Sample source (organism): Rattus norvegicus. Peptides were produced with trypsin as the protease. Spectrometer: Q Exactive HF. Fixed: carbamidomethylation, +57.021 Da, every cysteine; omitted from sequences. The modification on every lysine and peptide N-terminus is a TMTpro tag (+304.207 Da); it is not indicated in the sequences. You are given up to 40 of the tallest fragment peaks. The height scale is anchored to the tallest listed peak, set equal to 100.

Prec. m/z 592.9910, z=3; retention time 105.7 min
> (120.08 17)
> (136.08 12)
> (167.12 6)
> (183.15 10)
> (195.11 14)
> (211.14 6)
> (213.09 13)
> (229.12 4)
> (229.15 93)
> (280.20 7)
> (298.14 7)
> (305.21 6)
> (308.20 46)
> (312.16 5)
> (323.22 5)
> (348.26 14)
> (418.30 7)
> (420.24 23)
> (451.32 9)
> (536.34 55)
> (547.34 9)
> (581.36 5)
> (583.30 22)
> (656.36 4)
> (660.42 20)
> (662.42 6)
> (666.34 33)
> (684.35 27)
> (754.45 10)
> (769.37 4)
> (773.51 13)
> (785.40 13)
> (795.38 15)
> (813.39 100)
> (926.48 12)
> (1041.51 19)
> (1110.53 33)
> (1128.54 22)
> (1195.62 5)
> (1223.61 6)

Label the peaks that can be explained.
229.15 = y2, 536.34 = y5, 420.24 = b1, 583.30 = b2, 684.35 = b3, 813.39 = b4, 926.48 = b5, 1041.51 = b6, 1128.54 = b7, 211.14 = y2-H2O, 666.34 = b3-H2O, 795.38 = b4-H2O, 1110.53 = b7-H2O, 1223.61 = b8-H2O, 656.36 = a3, 785.40 = a4, 167.12 = internal PP-CO, 195.11 = internal PP, 229.12 = internal ID, 308.20 = internal IPP, 136.08 = imm Y, 305.21 = whole tag

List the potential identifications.
DYTEIDSIPPLPL, secure

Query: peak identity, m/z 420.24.
m/z 420.24 is labelled b1, which refers to the first residue (D), charge 1+.

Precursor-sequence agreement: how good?
Against the calculated m/z of 592.9912, the error is -0.3 ppm.

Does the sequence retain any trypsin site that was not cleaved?
No missed sites.